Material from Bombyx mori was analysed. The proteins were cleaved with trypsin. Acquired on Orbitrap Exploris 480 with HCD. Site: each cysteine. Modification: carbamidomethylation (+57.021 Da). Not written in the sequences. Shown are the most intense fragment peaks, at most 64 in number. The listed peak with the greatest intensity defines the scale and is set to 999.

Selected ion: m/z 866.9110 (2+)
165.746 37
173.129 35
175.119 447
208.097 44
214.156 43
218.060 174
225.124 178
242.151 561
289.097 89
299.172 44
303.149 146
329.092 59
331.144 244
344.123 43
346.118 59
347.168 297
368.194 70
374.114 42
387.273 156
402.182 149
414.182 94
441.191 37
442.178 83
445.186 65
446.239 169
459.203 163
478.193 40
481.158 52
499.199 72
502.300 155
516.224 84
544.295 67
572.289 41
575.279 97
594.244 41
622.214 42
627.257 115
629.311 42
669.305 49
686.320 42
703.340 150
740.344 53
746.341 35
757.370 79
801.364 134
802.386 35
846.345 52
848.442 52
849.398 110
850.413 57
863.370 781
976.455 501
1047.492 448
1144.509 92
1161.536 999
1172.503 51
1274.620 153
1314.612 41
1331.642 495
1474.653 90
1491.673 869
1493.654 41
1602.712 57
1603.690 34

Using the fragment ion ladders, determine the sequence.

With a charge of 2+, the precursor at m/z 866.9110 amounts to 1731.807 Da as a neutral molecule.

The y ladder begins at 19.018 (water plus a proton) and is read from the C-terminus:
y1 175.119: +156.101 = R
y3 347.168: +172.049 = perhaps D + G (order unknown)
y4 446.239: +99.071 = V
y5 575.279: +129.040 = E
y6 703.340: +128.061 = Q
y7 863.370: +160.030 = C(+57.02)
y8 976.455: +113.085 = L/I
y9 1047.492: +71.037 = A
y10 1161.536: +114.044 = N
y11 1274.620: +113.084 = L/I
y12 1331.642: +57.022 = G
y13 1491.673: +160.031 = C(+57.02)
How far from the last y ion to MH+? 241.14 = perhaps L/I + Q (order unknown)

b-ion ladder, read starting at the N-terminus, from a single proton (1.007):
b2 242.151: +241.144 = perhaps L/I + Q (order unknown)
b3 402.182: +160.031 = C(+57.02)
b4 459.203: +57.021 = G
b5 572.289: +113.086 = L/I
b7 757.370: +185.081 = perhaps A + N, or G + Q (order unknown)

Sequence with mass gaps: [241.144 Da]CGLNALCQEV[172.049 Da]R. L is written for L/I.

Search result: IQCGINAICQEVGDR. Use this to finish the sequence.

Gap 241.144 -> IQ (241.143)
Gap 172.049 -> GD (172.048)
The whole peptide comes to 1731.803 Da, against 1731.807 measured.

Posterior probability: 99%
Peaks accounted for:
175.119 y1
214.156 a2
218.060 int CG
225.124 b2-NH3
242.151 b2
289.097 int QC
299.172 int INA
331.144 int CGI
346.118 int QCG
347.168 y3
402.182 b3
441.191 b4-H2O
442.178 b4-NH3
445.186 int CGIN
446.239 y4
459.203 b4
544.295 a5
572.289 b5
575.279 y5
669.305 b6-NH3
703.340 y6
740.344 b7-NH3
746.341 y13^2
757.370 b7
801.364 y14-H2O^2
846.345 y7-NH3
863.370 y7
976.455 y8
1047.492 y9
1144.509 y10-NH3
1161.536 y10
1274.620 y11
1314.612 y12-NH3
1331.642 y12
1474.653 y13-NH3
1491.673 y13
1602.712 y14-NH3